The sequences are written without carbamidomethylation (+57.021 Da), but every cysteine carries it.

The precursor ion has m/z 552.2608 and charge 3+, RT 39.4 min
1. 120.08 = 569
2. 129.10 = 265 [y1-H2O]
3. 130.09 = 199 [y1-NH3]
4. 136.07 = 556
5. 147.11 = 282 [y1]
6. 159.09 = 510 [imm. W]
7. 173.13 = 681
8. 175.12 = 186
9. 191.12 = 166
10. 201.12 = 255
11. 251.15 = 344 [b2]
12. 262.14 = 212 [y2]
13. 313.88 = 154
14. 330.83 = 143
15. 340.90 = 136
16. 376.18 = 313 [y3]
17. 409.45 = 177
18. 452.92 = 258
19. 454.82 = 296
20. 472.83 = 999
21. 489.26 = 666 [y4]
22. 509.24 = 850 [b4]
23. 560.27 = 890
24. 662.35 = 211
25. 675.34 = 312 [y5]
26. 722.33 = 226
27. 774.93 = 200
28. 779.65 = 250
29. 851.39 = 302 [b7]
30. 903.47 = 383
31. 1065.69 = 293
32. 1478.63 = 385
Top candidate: IHEEVNEEWLNDK
Est. probability: 99%
Lower-ranked matches: -
Modifications: none
Molecular formula: C72H107N19O26
Calculated mass: 1653.7635 Da
Bonds covered: 8 of 12
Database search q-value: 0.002
Neutral mass: 1653.761 Da
Order taken from the database: I1-H2, V5-E7

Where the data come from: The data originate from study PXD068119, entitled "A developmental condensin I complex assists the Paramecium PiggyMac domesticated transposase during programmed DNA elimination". Species of origin: Paramecium tetraurelia. Proximity-labelled proteins separated in gel; plugs destained, reduced (DTT), alkylated (IAA), trypsin digested, ZipTip desalted; nano-LC C18 98-min gradient on Q Exactive Plus, positive mode, Top20 HCD DDA. Digestion of the proteins employed trypsin.